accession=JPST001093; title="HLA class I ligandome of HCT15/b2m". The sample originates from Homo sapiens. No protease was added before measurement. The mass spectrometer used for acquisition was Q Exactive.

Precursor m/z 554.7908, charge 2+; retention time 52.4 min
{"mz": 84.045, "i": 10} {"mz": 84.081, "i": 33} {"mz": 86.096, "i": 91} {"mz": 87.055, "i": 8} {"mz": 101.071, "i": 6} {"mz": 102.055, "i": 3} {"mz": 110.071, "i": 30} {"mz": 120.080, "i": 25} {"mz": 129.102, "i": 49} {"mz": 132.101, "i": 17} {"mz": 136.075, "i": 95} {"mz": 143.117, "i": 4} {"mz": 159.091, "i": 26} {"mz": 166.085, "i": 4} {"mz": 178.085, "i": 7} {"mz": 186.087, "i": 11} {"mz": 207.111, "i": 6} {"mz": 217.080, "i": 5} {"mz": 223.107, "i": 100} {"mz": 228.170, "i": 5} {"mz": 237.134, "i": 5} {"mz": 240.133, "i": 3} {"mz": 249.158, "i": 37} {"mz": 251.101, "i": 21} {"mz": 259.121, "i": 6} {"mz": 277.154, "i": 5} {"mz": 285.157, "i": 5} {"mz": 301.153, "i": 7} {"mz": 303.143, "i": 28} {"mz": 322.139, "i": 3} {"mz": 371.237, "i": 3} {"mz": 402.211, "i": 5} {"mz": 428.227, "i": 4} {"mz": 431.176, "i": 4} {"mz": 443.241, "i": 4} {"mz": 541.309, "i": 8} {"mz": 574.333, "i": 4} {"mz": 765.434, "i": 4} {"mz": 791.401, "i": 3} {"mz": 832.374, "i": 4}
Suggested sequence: SYANVKQWL
Estimated confidence: 0.99
Molecular formula: C52H77N13O14
Mass error: -3.8 ppm
Matched intensity: 64%
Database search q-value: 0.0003
Precursor neutral mass: 1107.567 Da
Residues the ladder does not order: S1-Y2, N4-V5, K6-Q7
Marked peaks:
223.107 a2
136.075 imm. Y
86.096 imm. L/I
84.081 imm. K-NH3
159.091 imm. W
251.101 b2
132.101 y1
186.087 int. AN
84.045 imm. Q-NH3
87.055 imm. N
101.071 imm. Q
228.170 int. VK
285.157 int. ANV
574.333 y4
428.227 y3-H2O
443.241 int. KQW
322.139 b3
791.401 b7